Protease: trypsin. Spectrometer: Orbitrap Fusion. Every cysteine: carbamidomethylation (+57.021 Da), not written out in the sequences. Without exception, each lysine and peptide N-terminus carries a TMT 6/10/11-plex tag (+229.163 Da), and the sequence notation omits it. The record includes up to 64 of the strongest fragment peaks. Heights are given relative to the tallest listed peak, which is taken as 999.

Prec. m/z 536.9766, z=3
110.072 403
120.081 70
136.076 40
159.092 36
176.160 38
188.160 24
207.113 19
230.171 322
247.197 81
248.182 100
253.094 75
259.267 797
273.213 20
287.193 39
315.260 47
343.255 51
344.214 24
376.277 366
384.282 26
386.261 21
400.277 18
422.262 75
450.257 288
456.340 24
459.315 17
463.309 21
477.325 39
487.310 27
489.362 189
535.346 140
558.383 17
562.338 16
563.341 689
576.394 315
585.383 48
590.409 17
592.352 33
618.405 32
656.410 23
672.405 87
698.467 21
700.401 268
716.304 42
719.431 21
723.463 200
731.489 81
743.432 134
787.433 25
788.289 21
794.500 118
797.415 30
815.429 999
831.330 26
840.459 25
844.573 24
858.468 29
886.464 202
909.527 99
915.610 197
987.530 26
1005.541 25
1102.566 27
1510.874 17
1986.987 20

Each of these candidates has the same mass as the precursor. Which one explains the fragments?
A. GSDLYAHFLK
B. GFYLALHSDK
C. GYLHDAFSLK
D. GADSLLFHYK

C, GYLHDAFSLK. b and y ions matched: 3 for A, 3 for B, 12 for C and 2 for D.

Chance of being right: 99%
Peak annotations: 110.072 immonium H, 120.081 immonium F, 136.076 immonium Y, 230.171 whole tag, 253.094 HD internal, 287.193 b1+, 376.277 y1+, 422.262 a2+, 450.257 b2+, 489.362 y2+, 535.346 a3+, 558.383 y3-H2O+, 563.341 b3+, 576.394 y3+, 672.405 a4+, 700.401 b4+, 723.463 y4+, 787.433 a5+, 794.500 y5+, 797.415 b5-H2O+, 815.429 b5+, 858.468 a6+, 886.464 b6+, 909.527 y6+, 1102.566 b8-H2O+